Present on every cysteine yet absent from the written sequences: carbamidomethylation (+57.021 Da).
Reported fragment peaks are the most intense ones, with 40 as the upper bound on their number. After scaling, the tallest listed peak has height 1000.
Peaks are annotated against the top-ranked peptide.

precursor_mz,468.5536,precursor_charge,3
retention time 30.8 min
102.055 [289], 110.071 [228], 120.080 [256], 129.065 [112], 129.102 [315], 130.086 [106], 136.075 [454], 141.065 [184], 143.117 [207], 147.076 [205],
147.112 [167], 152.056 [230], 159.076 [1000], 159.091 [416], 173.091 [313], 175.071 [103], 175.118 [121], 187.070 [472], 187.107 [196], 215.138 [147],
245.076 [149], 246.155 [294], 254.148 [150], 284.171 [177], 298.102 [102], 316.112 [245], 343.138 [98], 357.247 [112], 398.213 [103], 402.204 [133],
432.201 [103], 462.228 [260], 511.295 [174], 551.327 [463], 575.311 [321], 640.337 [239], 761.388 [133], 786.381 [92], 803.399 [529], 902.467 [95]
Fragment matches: y1 at 147.11, y2 at 284.17, y3 at 398.21, y4 at 511.30, y5 at 640.34, y6 at 803.40, y6^2+ at 402.20, y7 at 902.47, b2 at 187.07, b3 at 316.11, y1-H2O at 129.10, y1-NH3 at 130.09, y6-NH3 at 786.38, b3-H2O at 298.10, a2 at 159.08, internal ED at 245.08, immonium E at 102.06, immonium H at 110.07, immonium Y at 136.08
Sequence: DAEDAVYELNHK
Match confidence: 99%
Not ruled out: none
PTMs: none; Monoisotopic mass: 1402.6365 Da; Intensity explained: 53%; Bonds covered: 9 of 11; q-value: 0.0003; Source protein: Serine-arginine protein 55-like (LOC116306158, A0A6P8IXE9); Residues: 52-63; Measured neutral mass: 1402.639 Da; Order taken from the database: D1-A2, D4-A5

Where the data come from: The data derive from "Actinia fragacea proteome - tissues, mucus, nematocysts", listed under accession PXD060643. The analysed material came from Actinia fragacea. Sample conditions: extract: SDT buffer protein extract, trypsin digest. The proteins underwent trypsin digestion. Instrument = Q Exactive HF.